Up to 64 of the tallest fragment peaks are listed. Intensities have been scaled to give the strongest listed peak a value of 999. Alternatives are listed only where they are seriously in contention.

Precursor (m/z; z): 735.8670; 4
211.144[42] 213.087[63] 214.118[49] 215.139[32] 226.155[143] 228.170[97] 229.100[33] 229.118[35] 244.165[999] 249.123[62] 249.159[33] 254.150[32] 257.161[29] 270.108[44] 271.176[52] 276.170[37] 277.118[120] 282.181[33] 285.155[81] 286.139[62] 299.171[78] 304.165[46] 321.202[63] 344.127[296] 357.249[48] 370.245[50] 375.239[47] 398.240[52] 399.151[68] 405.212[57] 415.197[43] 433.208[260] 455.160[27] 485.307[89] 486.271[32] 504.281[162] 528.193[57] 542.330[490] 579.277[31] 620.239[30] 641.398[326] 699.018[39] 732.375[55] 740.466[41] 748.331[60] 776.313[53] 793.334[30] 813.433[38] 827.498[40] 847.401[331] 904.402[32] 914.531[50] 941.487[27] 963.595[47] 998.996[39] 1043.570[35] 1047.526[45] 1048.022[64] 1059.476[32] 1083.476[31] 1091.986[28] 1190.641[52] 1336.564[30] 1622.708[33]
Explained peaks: 244.165 is y2; 357.249 is y3; 485.307 is y5; 542.330 is y6; 641.398 is y7; 321.202 is y7++; 740.466 is y8; 827.498 is y9; 914.531 is y10; 1043.570 is y11; 1190.641 is y12; 941.487 is y18++; 998.996 is y19++; 1047.526 is y20++; 228.170 is b2; 375.239 is b3; 504.281 is b4; 732.375 is b6; 847.401 is b7; 1059.476 is b9; 1622.708 is b14; 226.155 is y2-H2O; 211.144 is b2-NH3; 486.271 is b4-H2O; 415.197 is b7-H2O++; 1091.986 is b19-H2O++; 213.087 is int(DP); 214.118 is int(VGG); 229.100 is int(PM); 249.123 is int(TF); 270.108 is int(PN[+0.9840]G); 276.170 is int(KF); 277.118 is int(FE); 282.181 is int(AIP); 285.155 is int(VGGA); 299.171 is int(GGAI); 344.127 is int(PMD); 399.151 is int(PN[+0.9840]GE); 405.212 is int(KFE); 528.193 is int(PN[+0.9840]GEE); 1048.022 is y20++ M+1
Sequence: VKFEPMDPN[+0.9840]GEETFKFESSVVGGAIPK
Estimated confidence: 98%
Modified residues: deamidation on N9
Theoretical neutral mass: 2939.4263 Da
Precursor error: +4.3 ppm
Matched intensity: 80%
Bonds covered: 18 of 26
Taxon: Roseburia intestinalis
Observed mass: 2939.439 Da

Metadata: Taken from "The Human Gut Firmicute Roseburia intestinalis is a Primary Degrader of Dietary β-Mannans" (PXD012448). This sample is of Roseburia intestinalis L1-82 origin. Experimental condition: strain: L1-82; genome: PRJNA30005; medium: YCFA with 0.5% glucose; time: mid-exponential phase. Cleavage enzyme: trypsin. Measured on Q Exactive (HCD).